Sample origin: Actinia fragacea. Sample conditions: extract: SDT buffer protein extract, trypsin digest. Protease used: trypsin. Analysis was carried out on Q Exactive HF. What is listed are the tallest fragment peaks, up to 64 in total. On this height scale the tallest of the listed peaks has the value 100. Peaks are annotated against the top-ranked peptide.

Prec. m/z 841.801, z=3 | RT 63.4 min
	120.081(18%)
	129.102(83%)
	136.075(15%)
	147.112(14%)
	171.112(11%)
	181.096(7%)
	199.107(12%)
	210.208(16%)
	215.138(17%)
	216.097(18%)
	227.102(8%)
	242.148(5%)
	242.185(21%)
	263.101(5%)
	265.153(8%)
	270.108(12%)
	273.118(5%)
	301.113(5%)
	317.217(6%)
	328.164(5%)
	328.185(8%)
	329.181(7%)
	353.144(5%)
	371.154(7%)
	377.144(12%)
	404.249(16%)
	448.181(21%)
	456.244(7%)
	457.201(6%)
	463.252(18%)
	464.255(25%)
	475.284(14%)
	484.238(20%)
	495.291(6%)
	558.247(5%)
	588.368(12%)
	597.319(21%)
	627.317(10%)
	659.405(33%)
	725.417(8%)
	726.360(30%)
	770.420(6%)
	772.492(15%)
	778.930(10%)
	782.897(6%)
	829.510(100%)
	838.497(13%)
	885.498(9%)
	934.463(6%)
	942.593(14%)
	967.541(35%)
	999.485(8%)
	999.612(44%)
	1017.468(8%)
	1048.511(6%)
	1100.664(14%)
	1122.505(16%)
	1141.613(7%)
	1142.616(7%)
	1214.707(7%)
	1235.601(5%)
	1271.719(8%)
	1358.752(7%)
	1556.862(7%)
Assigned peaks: 147.11 (y(1) +K), 317.22 (y(3) +AV), 404.25 (y(4) +S), 475.28 (y(5) +A), 588.37 (y(6) +L), 659.41 (y(7) +A), 772.49 (y(8) +L), 829.51 (y(9) +G), 942.59 (y(10) +I), 999.61 (y(11) +G), 1100.66 (y(12) +T), 1214.71 (y(13) +N), 1271.72 (y(14) +G), 1358.75 (y(15) +S), 1556.86 (y(17) +PT), 778.93 (y(17)^2+), 1141.61 (y(24)^2+), 242.19 (b(2) +LK), 725.42 (b(7)), 838.50 (b(8) +I), 967.54 (b(9) +E), 129.10 (y(1)-H2O), 770.42 (y(17)-NH3^2+), 782.90 (b(16)-NH3^2+), 171.11 (GI internal), 181.10 (PT-H2O internal), 199.11 (PT internal), 215.14 (TL internal), 216.10 (NT internal), 227.10 (EP internal), 242.15 (GLA internal), 270.11 (PGD internal), 273.12 (GNT internal), 329.18 (TGIG internal), 371.15 (PGDT internal), 457.20 (PTSGN internal), 484.24 (PGDTL internal), 558.25 (PTSGNT internal), 597.32 (PGDTLI internal)
Putative peptide: LKPGDTLIEPTSGNTGIGLALASAVK - probable
Modifications: none; Monoisotopic mass: 2522.3956 Da; Matched intensity: 70%; Protein: Cystathionine beta-synthase (LOC116305218, A0A6P8IUH2); Measured neutral mass: 2522.381 Da